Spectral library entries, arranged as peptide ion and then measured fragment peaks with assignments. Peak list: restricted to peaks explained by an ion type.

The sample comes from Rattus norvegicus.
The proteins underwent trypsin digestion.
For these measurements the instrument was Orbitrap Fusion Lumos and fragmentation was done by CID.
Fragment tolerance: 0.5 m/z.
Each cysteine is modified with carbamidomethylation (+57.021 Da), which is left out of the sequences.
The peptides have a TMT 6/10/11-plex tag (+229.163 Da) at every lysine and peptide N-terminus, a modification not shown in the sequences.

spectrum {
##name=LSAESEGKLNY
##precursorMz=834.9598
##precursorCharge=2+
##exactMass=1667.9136
#m/z, relative abundance, label
1326.7, 330, y10
1239.7, 158, y9
1168.6, 138, y8
1039.5, 296, y7
952.7, 72, y6
846.5, 138, b6
826.1, 578, precursor-H2O(2+)
824.4, 71, y5+i
823.5, 297, y5
818.5, 135, a6
744.6, 999, b10(2+)
717.4, 125, b5
687.4, 447, b9(2+)
630.9, 365, b8(2+)
630.3, 252, b4
501.3, 74, b3
430.3, 87, b2
343.2, 106, b1
}
How sure: 0.99

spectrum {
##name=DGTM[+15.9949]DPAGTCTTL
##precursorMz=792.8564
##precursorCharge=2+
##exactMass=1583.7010
#m/z, relative abundance, label
1352.6, 122, b11
1251.6, 115, b10
1091.5, 432, b9
990.4, 105, b8
935.4, 103, y9
933.4, 391, b7
820.3, 228, y8
802.3, 42, y8-H2O
783.8, 999, precursor-H2O(2+)
765.5, 367, b5
705.3, 46, y7-H2O
652.2, 184, y6
650.3, 118, b4
622.2, 74, a4
595.2, 50, y5
503.1, 52, b3
494.2, 163, y4
345.2, 54, b1
}
How sure: 0.99